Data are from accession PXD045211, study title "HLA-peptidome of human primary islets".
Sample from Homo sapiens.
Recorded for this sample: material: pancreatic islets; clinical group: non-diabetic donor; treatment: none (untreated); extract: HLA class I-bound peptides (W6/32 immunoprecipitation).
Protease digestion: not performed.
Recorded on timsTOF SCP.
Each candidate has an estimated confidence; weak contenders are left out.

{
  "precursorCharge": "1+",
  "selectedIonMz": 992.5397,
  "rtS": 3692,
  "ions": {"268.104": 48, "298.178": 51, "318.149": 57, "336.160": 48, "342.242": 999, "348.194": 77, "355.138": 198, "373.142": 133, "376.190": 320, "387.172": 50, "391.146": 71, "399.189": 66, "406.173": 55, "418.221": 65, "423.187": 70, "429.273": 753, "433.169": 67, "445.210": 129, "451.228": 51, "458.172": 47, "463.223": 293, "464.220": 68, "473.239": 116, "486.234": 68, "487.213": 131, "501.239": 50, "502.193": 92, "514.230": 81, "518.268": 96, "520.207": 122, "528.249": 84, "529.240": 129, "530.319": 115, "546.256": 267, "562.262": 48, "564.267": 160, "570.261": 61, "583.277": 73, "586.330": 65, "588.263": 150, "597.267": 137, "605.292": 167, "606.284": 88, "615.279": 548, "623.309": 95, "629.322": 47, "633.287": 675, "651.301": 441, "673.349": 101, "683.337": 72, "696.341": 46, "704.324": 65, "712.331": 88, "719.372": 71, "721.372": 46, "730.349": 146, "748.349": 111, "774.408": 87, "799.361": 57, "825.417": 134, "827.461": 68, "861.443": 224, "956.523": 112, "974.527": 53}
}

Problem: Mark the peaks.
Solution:
342.242	y3
429.273	y4
530.319	y5
376.190	b3
463.223	b4
564.267	b5
651.301	b6
748.349	b7
861.443	b8
827.461	y8-H2O
445.210	b4-H2O
546.256	b5-H2O
633.287	b6-H2O
730.349	b7-H2O
348.194	a3
623.309	a6
974.527	precursor-H2O
298.178	internal-SPL
391.146	internal-DSTS
464.220	b4 iso1

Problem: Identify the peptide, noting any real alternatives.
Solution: FLDSTSPLL
Chance of being right: 99%

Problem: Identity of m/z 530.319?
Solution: m/z 530.319 corresponds to y5, i.e. the last 5 residues (TSPLL), charge 1+.

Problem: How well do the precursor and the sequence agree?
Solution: Calculated m/z 992.5299 implies an error of +9.9 ppm.

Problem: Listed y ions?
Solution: y3, y4 and y5.

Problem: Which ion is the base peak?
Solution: The peak at m/z 342.242 belongs to y3, i.e. the last 3 residues (PLL), charge 1+.